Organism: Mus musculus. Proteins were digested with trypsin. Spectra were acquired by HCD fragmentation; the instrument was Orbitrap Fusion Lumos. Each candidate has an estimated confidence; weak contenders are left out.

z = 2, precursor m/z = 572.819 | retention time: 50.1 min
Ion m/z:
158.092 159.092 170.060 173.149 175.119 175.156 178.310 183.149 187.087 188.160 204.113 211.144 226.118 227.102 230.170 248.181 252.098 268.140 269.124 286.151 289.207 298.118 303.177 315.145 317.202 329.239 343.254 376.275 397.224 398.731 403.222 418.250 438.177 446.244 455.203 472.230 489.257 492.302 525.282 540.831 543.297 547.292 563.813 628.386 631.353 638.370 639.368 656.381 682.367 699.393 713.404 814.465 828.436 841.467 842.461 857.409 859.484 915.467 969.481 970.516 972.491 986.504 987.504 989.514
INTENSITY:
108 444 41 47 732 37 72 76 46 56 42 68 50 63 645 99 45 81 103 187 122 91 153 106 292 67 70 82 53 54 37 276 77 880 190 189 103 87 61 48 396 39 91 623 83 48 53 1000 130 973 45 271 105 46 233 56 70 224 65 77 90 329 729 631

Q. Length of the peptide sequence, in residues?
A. Residues: 7.

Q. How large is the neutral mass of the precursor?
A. (m/z − 1.00728) × 2 = 1143.623 Da.

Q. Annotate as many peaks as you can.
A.
m/z 656.381: b4
m/z 699.393: y5
m/z 446.244: b2
m/z 175.119: y1
m/z 230.170: tag ion
m/z 628.386: a4
m/z 159.092: imm(W)
m/z 543.297: b3
m/z 317.202: b1
m/z 418.250: a2
m/z 814.465: a5
m/z 842.461: b5
m/z 472.230: y3-17
m/z 286.151: y2-17
m/z 303.177: y2
m/z 682.367: y5-17
m/z 289.207: a1
m/z 158.092: y1-17
m/z 315.145: internal WQ
m/z 828.436: y6
m/z 489.257: y3
m/z 563.813: precursor-18(2+)
m/z 970.516: b6
m/z 183.149: internal PI-28
m/z 211.144: internal PI
m/z 227.102: internal EP
m/z 525.282: b3-18
m/z 397.224: internal PIW
m/z 638.370: b4-18

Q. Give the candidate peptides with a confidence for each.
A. (+229.16)-SEPIWQR (very strong)

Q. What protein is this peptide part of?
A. Sulfotransferase 2B1 (Sult2b1, O35400), residues 91 to 97.

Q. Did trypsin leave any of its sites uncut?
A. None were missed.